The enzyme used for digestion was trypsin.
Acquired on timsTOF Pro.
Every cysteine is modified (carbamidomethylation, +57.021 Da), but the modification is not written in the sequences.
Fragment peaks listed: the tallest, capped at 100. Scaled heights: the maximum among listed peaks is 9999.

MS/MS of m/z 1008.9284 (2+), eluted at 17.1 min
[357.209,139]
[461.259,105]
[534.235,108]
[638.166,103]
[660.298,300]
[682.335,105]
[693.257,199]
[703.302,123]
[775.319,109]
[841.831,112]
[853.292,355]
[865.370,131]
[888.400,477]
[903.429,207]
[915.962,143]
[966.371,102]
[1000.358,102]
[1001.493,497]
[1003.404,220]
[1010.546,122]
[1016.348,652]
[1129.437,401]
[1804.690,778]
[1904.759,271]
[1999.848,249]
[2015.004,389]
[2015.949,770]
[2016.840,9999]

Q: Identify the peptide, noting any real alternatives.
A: LVGSMGDDIIYCCENDR - almost certain

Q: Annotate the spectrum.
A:
- 357.209: b4
- 660.298: b7
- 693.257: y5
- 775.319: b8
- 853.292: y6
- 888.400: b9
- 1001.493: b10
- 1016.348: y7
- 1129.437: y8
- 1804.690: y15
- 2016.840: precursor

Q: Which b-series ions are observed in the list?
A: b4, b7, b8, b9 and b10.

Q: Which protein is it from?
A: DUF5069 domain-containing protein (Amuc_0504, B2UNX2), residues 122 to 138.

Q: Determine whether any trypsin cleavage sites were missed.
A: There are none.

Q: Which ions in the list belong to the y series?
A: y5, y6, y7, y8 and y15.